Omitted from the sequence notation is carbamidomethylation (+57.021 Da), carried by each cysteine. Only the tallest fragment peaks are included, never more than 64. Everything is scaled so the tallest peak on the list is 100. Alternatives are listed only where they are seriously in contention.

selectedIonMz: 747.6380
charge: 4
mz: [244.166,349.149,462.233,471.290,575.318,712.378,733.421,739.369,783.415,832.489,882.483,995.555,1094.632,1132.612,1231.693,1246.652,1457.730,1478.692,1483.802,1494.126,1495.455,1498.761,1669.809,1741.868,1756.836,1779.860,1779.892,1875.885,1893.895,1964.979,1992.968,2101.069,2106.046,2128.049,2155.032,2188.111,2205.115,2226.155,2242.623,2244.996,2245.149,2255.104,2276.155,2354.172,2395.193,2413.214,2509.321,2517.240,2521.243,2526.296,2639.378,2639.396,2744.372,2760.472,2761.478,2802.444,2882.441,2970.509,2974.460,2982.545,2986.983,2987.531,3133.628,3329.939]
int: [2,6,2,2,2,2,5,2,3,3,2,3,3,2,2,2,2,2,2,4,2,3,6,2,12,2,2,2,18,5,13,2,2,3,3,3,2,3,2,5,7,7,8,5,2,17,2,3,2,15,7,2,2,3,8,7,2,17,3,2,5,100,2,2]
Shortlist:
  ANYILHAVLVHSGDNHGGHYVVYLNPK [0.99]
Modified residues: none; Molecular formula: C137H203N39O37; Mass error: +0.9 ppm; Matched intensity: 74%; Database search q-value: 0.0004; Protein match: Ubiquitin carboxyl-terminal hydrolase 7 (Usp7, Q6A4J8); Order taken from the database: A1-N2, G13-H16, L24-N25, P26-K27
Peaks accounted for: y2 (244.166), y4 (471.290), y6 (733.421), y7 (832.489), y9 (1132.612), y11 (1246.652), y15 (1669.809), y16 (1756.836), y17 (1893.895), y19 (2106.046), y20 (2205.115), y21 (2276.155), y22 (2413.214), y23 (2526.296), y24 (2639.378), y25 (2802.444), b3 (349.149), b4 (462.233), b5 (575.318), b6 (712.378), b7 (783.415), b8 (882.483), b9 (995.555), b10 (1094.632), b11 (1231.693), b16 (1741.868), b19 (1992.968), b21 (2255.104), b22 (2354.172), b23 (2517.240), b25 (2744.372), y17-H2O (1875.885), y22-H2O (2395.193), a19 (1964.979), precursor (2987.531)

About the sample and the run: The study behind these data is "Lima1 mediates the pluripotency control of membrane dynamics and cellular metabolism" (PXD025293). The analysed material came from Mus musculus. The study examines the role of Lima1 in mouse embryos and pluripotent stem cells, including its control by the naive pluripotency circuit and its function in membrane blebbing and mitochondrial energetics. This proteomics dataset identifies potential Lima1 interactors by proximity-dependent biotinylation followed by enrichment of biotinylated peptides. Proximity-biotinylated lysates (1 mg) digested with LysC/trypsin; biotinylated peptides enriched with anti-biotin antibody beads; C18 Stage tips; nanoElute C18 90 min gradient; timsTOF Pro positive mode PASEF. Sample conditions: treatment: proximity-dependent biotinylation of Lima1 interactors; extract: anti-biotin antibody enrichment of biotinylated peptides. Proteins were subjected to digestion with trypsin. Run on timsTOF Pro. The peak lists were processed by MaxQuant, which moves fragments of known charge to their 1+ m/z.